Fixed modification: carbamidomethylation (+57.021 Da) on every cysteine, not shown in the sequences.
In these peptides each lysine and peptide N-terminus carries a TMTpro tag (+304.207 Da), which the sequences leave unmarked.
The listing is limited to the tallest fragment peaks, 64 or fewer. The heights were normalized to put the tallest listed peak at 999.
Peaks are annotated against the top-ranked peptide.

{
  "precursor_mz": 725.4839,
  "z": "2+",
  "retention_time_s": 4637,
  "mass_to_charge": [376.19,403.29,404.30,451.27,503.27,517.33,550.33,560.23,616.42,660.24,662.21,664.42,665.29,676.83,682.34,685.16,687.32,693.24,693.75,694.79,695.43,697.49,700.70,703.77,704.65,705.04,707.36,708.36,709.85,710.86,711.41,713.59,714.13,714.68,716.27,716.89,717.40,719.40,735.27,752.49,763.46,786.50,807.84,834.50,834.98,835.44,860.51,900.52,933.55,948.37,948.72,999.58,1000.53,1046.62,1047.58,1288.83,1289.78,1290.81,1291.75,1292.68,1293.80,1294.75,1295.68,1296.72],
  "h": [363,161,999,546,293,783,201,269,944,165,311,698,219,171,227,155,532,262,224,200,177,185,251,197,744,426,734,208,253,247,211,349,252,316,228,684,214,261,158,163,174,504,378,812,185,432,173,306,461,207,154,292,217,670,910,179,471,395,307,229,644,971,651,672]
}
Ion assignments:
m/z 451.27: y_1 +K
m/z 550.33: y_2 +V
m/z 664.42: y_3 +N
m/z 763.46: y_4 +V
m/z 834.50: y_5 +A
m/z 933.55: y_6 +V
m/z 1046.62: y_7 +L
m/z 404.30: b_1 +V
m/z 517.33: b_2 +L
m/z 616.42: b_3 +V
m/z 687.32: b_4 +A
m/z 786.50: b_5 +V
m/z 900.52: b_6 +N
m/z 999.58: b_7 +V
m/z 376.19: a_1
m/z 716.27: p-H2O++
m/z 665.29: y_3 isotope
m/z 1000.53: b_7 isotope
Proposed peptide: VLVAVNVK
Reliability: very strong
Mods: only the fixed ones | Explained intensity: 37% | Source protein: TPR and ankyrin repeat-containing protein 1 (TRANK1, O15050) | Position in protein: 2574-2581 | Protein's organism: Homo sapiens | Observed mass: 1448.953 Da

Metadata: Sample: Homo sapiens. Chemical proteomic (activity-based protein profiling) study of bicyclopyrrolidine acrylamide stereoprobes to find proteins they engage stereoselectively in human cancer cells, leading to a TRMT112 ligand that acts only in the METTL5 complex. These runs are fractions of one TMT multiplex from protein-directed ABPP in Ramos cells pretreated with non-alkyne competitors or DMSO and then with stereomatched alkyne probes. Experimental condition: strain: Ramos; material: cells; extract: streptavidin enrichment of probe-labelled proteins (protein-directed ABPP); method: TMT multiplex, MS3, Orbitrap; multiplexed conditions: DMSO or competitors FWG-1A, FWG-1B, FWG-2A, FWG-2B (50 µM, 3 h) followed by alkyne probes FWG-3A, FWG-3B, FWG-4A, FWG-4B (10 µM, 1 h); fraction: 10. Proteins were subjected to digestion with trypsin. For these spectra the fragmentation method was CID. The fragment scans are low resolution (about ±0.5 m/z).